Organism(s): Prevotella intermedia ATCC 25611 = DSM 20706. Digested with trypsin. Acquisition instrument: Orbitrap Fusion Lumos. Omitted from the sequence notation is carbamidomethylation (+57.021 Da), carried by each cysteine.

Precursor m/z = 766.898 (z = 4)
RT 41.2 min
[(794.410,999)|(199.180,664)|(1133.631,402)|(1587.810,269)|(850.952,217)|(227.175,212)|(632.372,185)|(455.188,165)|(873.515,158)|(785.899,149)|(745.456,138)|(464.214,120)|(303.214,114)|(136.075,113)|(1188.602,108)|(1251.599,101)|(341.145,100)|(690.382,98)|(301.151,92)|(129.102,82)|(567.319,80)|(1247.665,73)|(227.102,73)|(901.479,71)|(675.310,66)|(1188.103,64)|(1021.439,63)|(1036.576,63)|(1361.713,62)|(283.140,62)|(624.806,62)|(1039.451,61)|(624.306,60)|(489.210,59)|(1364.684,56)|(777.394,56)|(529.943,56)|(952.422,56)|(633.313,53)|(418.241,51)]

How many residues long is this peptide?
It has 26 residues.

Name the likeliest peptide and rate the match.
#1 LIDGKYPNYNSVIPENNPYQITIDRK 0.99

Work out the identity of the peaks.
{"y1-18": 129.102, "immonium Y": 136.075, "a2": 199.180, "int(PE)": 227.102, "b2": 227.175, "int(DGK)": 301.151, "y2": 303.214, "int(PEN)": 341.145, "y3": 418.241, "int(PENN)": 455.188, "int(DGKY)": 464.214, "int(PNYN)": 489.210, "y13^3+": 529.943, "y9^2+": 567.319, "b11-18^2+": 624.306, "b11-18^2+ isotope": 624.806, "y5": 632.372, "b11^2+": 633.313, "int(PNYNSV)": 675.310, "b6": 690.382, "y6": 745.456, "y13-17^2+": 785.899, "y13^2+": 794.410, "y14^2+": 850.952, "y7": 873.515, "b8": 901.479, "y8": 1036.576, "y9": 1133.631, "y20^2+": 1188.103, "y20^2+ isotope": 1188.602, "y10": 1247.665, "y11": 1361.713, "b12": 1364.684, "y13": 1587.810}